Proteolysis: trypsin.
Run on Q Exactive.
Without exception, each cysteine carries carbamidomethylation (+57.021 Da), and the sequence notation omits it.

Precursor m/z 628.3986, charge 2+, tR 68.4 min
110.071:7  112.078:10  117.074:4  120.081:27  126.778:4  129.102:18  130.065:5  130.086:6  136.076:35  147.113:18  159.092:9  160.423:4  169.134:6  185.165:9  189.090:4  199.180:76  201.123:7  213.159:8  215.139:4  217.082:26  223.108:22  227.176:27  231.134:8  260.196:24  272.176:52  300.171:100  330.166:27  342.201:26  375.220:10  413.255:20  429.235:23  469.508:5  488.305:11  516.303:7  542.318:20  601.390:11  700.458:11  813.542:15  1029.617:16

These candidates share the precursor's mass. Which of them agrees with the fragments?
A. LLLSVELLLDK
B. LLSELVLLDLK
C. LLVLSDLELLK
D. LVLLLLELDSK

The answer is LLSELVLLDLK, option B.

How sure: firm, 99%
Labelled peaks: y1-18 129.102 | y1-17 130.086 | y1 147.113 | a2 199.180 | b2 227.176 | y2 260.196 | internal LSE 330.166 | internal ELV 342.201 | y3 375.220 | internal SELV 429.235 | y4 488.305 | y5 601.390 | y6 700.458 | y7 813.542 | y9 1029.617